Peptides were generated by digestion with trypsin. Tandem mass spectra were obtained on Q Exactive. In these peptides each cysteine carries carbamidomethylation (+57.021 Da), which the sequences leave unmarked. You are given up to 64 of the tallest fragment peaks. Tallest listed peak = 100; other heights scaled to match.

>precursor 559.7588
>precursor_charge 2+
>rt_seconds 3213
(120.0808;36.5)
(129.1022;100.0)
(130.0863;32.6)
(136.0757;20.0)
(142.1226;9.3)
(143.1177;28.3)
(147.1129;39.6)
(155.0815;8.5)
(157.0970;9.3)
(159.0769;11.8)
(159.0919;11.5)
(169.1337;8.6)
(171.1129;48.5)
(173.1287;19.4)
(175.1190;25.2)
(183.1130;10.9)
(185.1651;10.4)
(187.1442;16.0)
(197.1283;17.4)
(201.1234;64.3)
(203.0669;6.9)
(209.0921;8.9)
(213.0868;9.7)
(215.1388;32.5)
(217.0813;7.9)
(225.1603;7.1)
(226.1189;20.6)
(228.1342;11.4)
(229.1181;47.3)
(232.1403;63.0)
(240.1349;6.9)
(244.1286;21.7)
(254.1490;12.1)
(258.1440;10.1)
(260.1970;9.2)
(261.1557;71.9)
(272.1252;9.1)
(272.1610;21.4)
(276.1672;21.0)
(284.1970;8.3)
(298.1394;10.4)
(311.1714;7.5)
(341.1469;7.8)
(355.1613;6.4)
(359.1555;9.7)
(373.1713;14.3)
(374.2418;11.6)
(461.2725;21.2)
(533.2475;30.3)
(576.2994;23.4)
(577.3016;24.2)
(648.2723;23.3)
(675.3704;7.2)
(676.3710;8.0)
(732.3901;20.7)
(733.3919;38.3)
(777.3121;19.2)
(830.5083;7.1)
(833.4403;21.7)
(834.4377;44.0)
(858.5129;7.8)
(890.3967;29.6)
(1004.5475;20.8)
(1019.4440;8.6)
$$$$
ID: VELEDWDGR
How sure: 0.99
Mods: none
Monoisotopic mass: 1117.5040 Da
Error: -0.9 ppm
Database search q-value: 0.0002
Interpreted peaks: immonium W at 159.09, y1 at 175.12, a2 at 201.12, b2 at 229.12, y2 at 232.14, y4 at 533.25, y5 at 648.27, y6 at 777.31, y7 at 890.40, y8 at 1019.44